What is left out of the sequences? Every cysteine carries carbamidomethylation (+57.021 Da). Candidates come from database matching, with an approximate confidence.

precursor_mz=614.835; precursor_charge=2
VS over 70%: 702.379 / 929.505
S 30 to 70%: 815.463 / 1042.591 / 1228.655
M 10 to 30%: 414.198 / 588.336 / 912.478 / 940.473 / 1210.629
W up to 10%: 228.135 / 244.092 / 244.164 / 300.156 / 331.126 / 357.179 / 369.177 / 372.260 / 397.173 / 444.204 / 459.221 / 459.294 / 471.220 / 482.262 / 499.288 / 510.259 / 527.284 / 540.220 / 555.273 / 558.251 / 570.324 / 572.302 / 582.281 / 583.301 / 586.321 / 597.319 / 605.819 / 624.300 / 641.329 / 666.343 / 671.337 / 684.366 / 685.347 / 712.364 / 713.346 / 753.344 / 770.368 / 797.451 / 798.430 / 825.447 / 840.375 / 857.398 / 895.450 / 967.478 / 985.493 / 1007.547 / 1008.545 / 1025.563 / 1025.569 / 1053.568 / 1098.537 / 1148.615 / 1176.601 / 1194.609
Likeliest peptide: GELNINESKPK - 0.99
Mods: none | Chemical formula: C52H89N15O19 | Monoisotopic mass: 1227.6459 Da | Bonds covered: 9 of 10 | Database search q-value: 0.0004 | Observed mass: 1227.655 Da | Stretches of unproven order: P10-K11
Fragment ions:
228.14,int LN
244.09,int NE
244.16,y2
300.16,b3
331.13,int NES
357.18,int ELN
372.26,y3
397.17,b4-NH3
414.20,b4
459.22,int NESK
459.29,y4
471.22,int NINE
499.29,a5
510.26,b5-NH3
527.28,b5
570.32,y5-H2O
586.32,y10++
588.34,y5
605.82,precursor-H2O++
624.30,b6-NH3
641.33,b6
684.37,y6-H2O
685.35,y6-NH3
702.38,y6
753.34,b7-NH3
770.37,b7
797.45,y7-H2O
798.43,y7-NH3
815.46,y7
840.38,b8-NH3
857.40,b8
912.48,y8-NH3
929.51,y8
967.48,b9-H2O
985.49,b9
1025.56,y9-NH3
1042.59,y9
1228.66,precursor

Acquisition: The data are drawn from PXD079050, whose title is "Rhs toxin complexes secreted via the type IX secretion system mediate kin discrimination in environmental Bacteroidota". Species: Chryseobacterium nematophagum. Sample details: material: culture supernatant (secreted proteins); genotype: wild type; time: overnight culture; extract: TCA precipitation. Peptides were generated by digestion with trypsin. Instrument used: timsTOF HT.